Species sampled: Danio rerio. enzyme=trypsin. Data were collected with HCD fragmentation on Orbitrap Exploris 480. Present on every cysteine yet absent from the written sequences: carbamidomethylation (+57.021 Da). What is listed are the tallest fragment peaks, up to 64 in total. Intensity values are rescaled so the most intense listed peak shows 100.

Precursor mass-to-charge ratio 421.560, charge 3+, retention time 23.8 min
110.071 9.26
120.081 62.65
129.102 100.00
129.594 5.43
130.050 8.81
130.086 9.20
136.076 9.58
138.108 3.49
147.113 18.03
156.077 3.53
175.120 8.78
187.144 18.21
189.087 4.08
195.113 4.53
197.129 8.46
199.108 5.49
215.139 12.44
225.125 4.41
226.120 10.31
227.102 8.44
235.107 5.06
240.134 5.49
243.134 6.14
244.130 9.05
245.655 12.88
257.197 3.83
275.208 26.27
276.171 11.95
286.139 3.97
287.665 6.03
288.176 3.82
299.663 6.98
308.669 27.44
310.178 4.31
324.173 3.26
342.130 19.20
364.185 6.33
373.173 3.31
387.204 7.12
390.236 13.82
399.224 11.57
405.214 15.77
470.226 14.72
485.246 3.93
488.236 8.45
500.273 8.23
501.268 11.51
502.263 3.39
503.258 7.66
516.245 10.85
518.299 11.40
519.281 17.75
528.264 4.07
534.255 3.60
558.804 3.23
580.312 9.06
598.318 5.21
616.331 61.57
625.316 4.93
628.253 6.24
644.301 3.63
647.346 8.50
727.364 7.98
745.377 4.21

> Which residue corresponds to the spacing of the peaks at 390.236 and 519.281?
The gap is 129.045, which matches glutamate (E), residue mass 129.043.

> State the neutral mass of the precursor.
(m/z − 1.00728) × 3 = 1261.658 Da.

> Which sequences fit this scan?
FKELEPEDKK (confidence 99%)

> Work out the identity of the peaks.
120.081 -> F immonium, 129.102 -> y1-18, 129.594 -> y2-17^2, 130.086 -> y1-17, 138.108 -> y2^2, 147.113 -> y1, 199.108 -> int. EP-28, 215.139 -> int. EL-28, 225.125 -> int. EL-18, 227.102 -> int. EP, 243.134 -> int. EL, 244.130 -> int. DK, 257.197 -> y2-18, 275.208 -> y2, 276.171 -> b2, 299.663 -> y5-18^2, 308.669 -> y5^2, 324.173 -> b5^2, 342.130 -> int. PED, 364.185 -> b6-17^2, 373.173 -> int. EDK, 387.204 -> b3-18, 390.236 -> y3, 405.214 -> b3, 470.226 -> int. PEDK, 485.246 -> y8-18^2, 500.273 -> int. KELE, 501.268 -> b4-17, 518.299 -> b4, 519.281 -> y4, 598.318 -> y5-18, 616.331 -> y5, 647.346 -> b5, 727.364 -> b6-17, 745.377 -> y6

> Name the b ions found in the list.
b2, b3, b4 and b5.